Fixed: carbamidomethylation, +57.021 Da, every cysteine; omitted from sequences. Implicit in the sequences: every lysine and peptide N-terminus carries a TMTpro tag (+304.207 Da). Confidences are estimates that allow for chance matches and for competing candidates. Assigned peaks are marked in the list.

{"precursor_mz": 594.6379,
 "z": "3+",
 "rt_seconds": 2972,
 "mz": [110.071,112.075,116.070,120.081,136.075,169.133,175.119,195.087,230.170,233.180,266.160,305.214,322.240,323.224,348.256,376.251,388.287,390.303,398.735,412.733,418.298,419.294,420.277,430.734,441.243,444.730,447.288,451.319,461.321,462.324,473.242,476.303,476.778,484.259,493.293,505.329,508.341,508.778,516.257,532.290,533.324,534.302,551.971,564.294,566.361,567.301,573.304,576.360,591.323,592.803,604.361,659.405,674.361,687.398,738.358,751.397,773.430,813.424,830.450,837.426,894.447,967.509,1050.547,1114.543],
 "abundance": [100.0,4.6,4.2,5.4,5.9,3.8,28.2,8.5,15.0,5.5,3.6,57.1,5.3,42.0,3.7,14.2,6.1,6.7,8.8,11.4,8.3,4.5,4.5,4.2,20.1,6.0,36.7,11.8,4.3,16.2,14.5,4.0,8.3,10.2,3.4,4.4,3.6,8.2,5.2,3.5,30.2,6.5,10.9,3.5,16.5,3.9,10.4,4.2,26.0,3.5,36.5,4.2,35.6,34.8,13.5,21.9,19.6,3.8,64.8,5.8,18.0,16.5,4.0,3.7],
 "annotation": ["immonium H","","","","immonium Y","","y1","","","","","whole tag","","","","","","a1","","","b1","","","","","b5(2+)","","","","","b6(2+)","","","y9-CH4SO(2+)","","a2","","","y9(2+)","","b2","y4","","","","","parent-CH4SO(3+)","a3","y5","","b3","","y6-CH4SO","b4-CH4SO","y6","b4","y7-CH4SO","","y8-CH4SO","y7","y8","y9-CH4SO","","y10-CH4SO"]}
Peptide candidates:
- IDAM[Oxidation]HGVM[Oxidation]GPYVR 0.99
Mods: oxidation on M4 and oxidation on M8 | Theoretical neutral mass: 1780.8925 Da | Error: -0.4 ppm | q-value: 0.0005 | From protein: Phosphoglucomutase-like protein 5 (PGM5, Q15124) | Measured neutral mass: 1780.892 Da

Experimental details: Sample organism: Homo sapiens. The proteins had been digested by trypsin. Acquired on Orbitrap Exploris 480 with HCD.